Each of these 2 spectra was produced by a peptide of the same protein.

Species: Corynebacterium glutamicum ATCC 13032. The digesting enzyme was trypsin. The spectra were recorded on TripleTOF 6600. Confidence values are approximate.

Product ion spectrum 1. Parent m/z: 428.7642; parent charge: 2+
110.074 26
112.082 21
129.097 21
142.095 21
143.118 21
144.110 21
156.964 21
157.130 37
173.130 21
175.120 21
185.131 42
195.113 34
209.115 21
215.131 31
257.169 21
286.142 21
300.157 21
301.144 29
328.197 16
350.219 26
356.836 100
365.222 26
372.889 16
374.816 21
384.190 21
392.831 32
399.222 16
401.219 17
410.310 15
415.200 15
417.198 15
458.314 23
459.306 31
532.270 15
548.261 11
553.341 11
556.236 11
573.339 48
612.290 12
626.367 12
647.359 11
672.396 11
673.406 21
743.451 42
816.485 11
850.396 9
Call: IAVDIAVR
Confidence: very strong, 99%
Interpreted peaks: 573.34 -> y5, 743.45 -> y7, 185.13 -> b2, 458.31 -> y4, 175.12 -> y1, 286.14 -> internal AVD, 300.16 -> internal DIA, 328.20 -> y3-NH3, 399.22 -> b4, 672.40 -> y6

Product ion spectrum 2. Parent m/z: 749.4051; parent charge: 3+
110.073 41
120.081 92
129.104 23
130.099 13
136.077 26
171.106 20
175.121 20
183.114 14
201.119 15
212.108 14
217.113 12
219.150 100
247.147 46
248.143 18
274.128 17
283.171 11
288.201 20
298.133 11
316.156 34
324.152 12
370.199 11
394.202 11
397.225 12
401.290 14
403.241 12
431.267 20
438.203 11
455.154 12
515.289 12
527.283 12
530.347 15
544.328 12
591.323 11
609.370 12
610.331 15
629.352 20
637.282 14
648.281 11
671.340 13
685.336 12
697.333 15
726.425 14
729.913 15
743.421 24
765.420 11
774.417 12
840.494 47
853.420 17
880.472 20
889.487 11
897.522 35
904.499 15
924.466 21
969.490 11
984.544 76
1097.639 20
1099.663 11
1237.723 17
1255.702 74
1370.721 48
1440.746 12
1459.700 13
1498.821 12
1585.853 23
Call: FVVTDVSKDGTLSGPNVELLR
Confidence: very strong, 99%
Interpreted peaks: 219.15 -> a2, 120.08 -> imm(F), 984.54 -> y9, 1255.70 -> y12, 1370.72 -> y13, 840.49 -> y7, 247.15 -> b2, 897.52 -> y8, 1585.85 -> y15, 175.12 -> y1, 288.20 -> y2, 1097.64 -> y10, 880.47 -> y8-NH3, 401.29 -> y3, 726.43 -> y6-NH3, 1498.82 -> y14, 591.32 -> y11-NH3 2+

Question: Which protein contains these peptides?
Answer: 1-(5-phosphoribosyl)-5-[(5-phosphoribosylamino)methylideneamino] imidazole-4-carboxamide isomerase (hisA, O68602).

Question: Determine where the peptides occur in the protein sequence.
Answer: IAVDIAVR (124-131), FVVTDVSKDGTLSGPNVELLR (166-186).

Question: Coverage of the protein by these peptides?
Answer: Residues covered: 29; residues in the protein: 246; coverage: 12%.